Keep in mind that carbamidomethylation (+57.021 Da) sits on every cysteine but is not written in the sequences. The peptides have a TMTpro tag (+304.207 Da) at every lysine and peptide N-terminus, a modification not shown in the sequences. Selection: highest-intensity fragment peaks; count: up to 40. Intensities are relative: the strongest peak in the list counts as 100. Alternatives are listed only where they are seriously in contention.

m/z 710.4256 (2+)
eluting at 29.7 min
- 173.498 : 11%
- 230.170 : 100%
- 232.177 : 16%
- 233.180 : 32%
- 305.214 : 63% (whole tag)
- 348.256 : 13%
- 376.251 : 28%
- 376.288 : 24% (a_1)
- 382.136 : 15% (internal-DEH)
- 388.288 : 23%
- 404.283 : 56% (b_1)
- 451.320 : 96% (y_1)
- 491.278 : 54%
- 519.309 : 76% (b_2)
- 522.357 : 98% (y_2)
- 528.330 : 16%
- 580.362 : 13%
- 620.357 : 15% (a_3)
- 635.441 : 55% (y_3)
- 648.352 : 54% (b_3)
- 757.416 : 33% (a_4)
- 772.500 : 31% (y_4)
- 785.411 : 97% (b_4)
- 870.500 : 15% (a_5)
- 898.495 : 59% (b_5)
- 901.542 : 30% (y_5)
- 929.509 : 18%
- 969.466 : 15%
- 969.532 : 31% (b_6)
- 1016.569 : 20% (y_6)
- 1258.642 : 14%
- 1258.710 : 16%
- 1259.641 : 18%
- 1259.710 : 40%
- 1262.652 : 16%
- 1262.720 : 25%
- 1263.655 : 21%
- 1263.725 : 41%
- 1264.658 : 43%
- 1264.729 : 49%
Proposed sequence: VDEHLAK
Certainty: 0.99
Close rivals: nothing close
Modifications: only the fixed ones; Chemical formula: C51[13C]14H108N12[15N]4O18; Monoisotopic mass: 1418.8379 Da; Error: -0.9 ppm; Share of listed intensity explained: 58%; Bonds covered: 6 of 6; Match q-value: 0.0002; Residues the ladder does not order: none

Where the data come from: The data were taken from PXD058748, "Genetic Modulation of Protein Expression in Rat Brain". Organism of origin: Rattus norvegicus. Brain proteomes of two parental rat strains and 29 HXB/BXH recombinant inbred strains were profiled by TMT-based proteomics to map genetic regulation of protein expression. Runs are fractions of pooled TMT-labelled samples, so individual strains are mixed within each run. Recorded for this sample: material: whole brain. Digested with trypsin. Acquired on Orbitrap Fusion with HCD.